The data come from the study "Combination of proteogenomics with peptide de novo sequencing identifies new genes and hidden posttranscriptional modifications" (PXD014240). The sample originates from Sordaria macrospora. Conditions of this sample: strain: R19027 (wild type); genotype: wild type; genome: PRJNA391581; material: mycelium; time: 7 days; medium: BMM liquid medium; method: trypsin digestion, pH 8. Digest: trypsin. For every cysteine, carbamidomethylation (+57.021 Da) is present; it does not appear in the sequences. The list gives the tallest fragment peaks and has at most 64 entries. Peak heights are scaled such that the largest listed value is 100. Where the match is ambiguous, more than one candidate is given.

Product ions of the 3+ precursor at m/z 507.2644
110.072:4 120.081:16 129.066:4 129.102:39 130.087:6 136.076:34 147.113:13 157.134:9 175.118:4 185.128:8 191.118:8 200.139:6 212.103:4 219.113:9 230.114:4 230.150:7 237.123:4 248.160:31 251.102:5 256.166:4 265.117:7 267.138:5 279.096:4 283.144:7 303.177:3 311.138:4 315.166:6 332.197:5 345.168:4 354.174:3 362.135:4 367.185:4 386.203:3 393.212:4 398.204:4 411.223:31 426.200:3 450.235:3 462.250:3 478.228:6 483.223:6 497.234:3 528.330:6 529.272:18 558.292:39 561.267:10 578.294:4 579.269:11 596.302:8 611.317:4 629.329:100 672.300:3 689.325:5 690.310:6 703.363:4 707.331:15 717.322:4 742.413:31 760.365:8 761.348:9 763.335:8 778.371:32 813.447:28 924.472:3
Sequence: AKDYTQAIAFYTK
ID confidence: 0.99
PTMs: none; Molecular formula: C71H106N16O21; Calculated mass: 1518.7718 Da; Backbone bonds with an ion: 10 of 12; From protein: J domain-containing protein (SMACR_02254, A0A8S8ZID9); Residues: 314-326; Measured neutral mass: 1518.771 Da
Fragment annotation:
- 120.081: imm. F
- 129.102: y1-H2O+
- 130.087: y1-NH3+
- 136.076: imm. Y
- 147.113: y1+
- 157.134: internal AI-CO
- 185.128: internal AI
- 191.118: internal AF-CO
- 200.139: b2+
- 212.103: internal TQ-H2O
- 219.113: internal AF
- 230.114: internal TQ
- 230.150: y2-H2O+
- 237.123: internal YT-CO
- 248.160: y2+
- 251.102: internal DY-CO
- 256.166: internal AIA
- 265.117: internal YT
- 279.096: internal DY
- 283.144: internal FY-CO
- 311.138: internal FY
- 315.166: b3+
- 332.197: internal IAF
- 345.168: b6-H2O++
- 354.174: b6++
- 393.212: y3-H2O+
- 411.223: y3+
- 450.235: a4+
- 462.250: y8-H2O++
- 478.228: b4+
- 483.223: internal AFYT
- 558.292: y4+
- 561.267: b5-H2O+
- 611.317: y5-H2O+
- 629.329: y5+
- 689.325: b6-H2O+
- 690.310: b6-NH3+
- 707.331: b6+
- 742.413: y6+
- 760.365: b7-H2O+
- 761.348: b7-NH3+
- 778.371: b7+
- 813.447: y7+